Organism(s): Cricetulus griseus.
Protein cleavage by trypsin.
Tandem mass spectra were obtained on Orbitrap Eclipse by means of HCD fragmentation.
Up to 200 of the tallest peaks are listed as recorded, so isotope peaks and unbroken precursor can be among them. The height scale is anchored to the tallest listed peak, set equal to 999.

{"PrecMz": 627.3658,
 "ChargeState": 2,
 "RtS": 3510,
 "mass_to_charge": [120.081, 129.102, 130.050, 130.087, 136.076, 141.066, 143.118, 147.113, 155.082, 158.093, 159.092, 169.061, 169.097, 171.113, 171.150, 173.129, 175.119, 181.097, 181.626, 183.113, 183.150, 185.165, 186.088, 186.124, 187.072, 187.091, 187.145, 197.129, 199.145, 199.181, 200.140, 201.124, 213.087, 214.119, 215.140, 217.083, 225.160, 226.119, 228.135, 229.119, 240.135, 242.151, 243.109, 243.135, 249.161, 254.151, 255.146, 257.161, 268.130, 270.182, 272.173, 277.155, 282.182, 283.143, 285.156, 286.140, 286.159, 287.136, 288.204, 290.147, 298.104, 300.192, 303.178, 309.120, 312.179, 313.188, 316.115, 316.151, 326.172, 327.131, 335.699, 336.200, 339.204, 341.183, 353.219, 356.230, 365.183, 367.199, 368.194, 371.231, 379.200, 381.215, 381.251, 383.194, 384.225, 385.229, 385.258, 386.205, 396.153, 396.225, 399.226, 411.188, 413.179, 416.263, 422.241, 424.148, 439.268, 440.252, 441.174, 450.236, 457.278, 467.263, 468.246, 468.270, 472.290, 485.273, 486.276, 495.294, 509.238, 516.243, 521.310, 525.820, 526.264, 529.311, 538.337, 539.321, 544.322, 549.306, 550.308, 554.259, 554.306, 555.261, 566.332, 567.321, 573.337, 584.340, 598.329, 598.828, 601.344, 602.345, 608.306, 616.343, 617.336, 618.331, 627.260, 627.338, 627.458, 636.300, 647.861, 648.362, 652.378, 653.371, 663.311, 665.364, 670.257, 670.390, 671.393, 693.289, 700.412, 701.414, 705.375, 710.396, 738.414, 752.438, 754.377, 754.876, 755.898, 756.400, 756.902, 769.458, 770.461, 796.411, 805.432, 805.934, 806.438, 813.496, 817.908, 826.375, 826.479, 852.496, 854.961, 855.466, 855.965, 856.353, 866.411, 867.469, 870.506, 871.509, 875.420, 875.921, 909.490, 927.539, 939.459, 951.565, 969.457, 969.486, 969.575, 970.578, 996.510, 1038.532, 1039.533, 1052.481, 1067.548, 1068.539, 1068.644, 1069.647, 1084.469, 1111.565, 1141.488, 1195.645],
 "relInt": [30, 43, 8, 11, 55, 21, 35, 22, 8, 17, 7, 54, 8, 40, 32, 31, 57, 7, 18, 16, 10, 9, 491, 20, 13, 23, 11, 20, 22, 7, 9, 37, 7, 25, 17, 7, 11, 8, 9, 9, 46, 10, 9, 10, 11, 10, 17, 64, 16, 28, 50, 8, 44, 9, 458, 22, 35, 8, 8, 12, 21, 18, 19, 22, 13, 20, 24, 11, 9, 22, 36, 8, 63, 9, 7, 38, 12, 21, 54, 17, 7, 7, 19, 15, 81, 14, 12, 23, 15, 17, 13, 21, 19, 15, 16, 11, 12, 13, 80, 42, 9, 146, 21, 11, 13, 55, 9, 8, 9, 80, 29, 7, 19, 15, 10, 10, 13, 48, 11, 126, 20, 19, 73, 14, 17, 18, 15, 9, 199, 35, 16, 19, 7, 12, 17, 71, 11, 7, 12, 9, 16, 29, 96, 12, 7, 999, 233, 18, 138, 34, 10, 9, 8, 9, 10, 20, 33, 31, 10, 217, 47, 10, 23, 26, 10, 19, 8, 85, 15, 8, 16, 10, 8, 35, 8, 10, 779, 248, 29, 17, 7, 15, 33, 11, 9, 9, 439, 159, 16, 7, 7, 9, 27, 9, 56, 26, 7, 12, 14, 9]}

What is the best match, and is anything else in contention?
ANVVTVPTSLPR 99%

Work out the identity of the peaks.
175.119 y1; 272.173 y2; 385.258 y3; 472.290 y4; 573.337 y5; 670.390 y6; 335.699 y6 2+; 769.458 y7; 870.506 y8; 969.575 y9; 1068.644 y10; 186.088 b2; 285.156 b3; 384.225 b4; 485.273 b5; 584.340 b6; 255.146 y2-NH3; 652.378 y6-H2O; 752.438 y7-NH3; 852.496 y8-H2O; 951.565 y9-H2O; 525.820 y10-H2O 2+; 169.061 b2-NH3; 268.130 b3-NH3; 367.199 b4-NH3; 467.263 b5-H2O; 468.246 b5-NH3; 566.332 b6-H2O; 158.093 a2; 257.161 a3; 356.230 a4; 457.278 a5; 171.150 int VV-CO; 173.129 int VT-CO; 183.113 int VT-H2O; 186.124 int NV-CO; 197.129 int VP; 199.145 int VV; 201.124 int VT; 214.119 int NV; 282.182 int VVT-H2O; 286.140 int PTS; 300.192 int VVT; 313.188 int NVV; 399.226 int TVPT; 187.091 b2 M+1; 286.159 b3 M+1; 336.200 y6 2+ M+1; 385.229 b4 M+1; 468.270 b5-H2O M+1; 486.276 b5 M+1; 671.393 y6 M+1; 770.461 y7 M+1; 871.509 y8 M+1; 970.578 y9 M+1; 1069.647 y10 M+1

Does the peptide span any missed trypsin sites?
None present.